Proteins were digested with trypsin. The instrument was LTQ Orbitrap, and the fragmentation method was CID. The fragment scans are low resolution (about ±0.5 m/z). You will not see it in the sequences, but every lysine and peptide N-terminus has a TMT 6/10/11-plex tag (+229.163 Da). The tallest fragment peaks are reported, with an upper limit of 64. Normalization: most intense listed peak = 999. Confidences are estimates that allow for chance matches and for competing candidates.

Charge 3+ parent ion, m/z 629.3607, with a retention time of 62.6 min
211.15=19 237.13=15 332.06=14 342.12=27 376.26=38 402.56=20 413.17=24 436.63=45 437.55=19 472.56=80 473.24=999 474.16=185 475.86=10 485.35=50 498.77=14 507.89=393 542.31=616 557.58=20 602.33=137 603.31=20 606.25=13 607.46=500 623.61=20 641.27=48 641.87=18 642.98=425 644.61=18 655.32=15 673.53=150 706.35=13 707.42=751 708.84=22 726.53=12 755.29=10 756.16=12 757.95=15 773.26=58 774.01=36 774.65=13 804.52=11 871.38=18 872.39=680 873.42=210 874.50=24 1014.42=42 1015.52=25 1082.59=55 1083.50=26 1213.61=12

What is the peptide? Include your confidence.
AEETIVPLMAEPK
Posterior probability: 99%

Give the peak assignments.
* 376.26 = y1
* 413.17 = b2-NH3
* 436.63 = b6²⁺
* 473.24 = y2
* 474.16 = y2 iso1
* 485.35 = b7²⁺
* 507.89 = y7²⁺
* 542.31 = b8²⁺
* 557.58 = y8²⁺
* 602.33 = y3
* 603.31 = y3 iso1
* 607.46 = b9²⁺
* 623.61 = precursor-H2O³⁺
* 642.98 = b10²⁺
* 673.53 = y4
* 707.42 = b11²⁺
* 773.26 = b5
* 872.39 = b6
* 873.42 = b6 iso1
* 1014.42 = y7
* 1015.52 = y7 iso1
* 1082.59 = b8
* 1083.50 = b8 iso1
* 1213.61 = b9

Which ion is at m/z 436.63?
m/z 436.63 represents b6²⁺, namely the first 6 residues (AEETIV), charge 2+.

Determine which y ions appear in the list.
y1, y2, y3, y4, y7 and y8.

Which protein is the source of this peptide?
Centrosome-associated protein 350 (CEP350, Q5VT06), residues 2891 to 2903.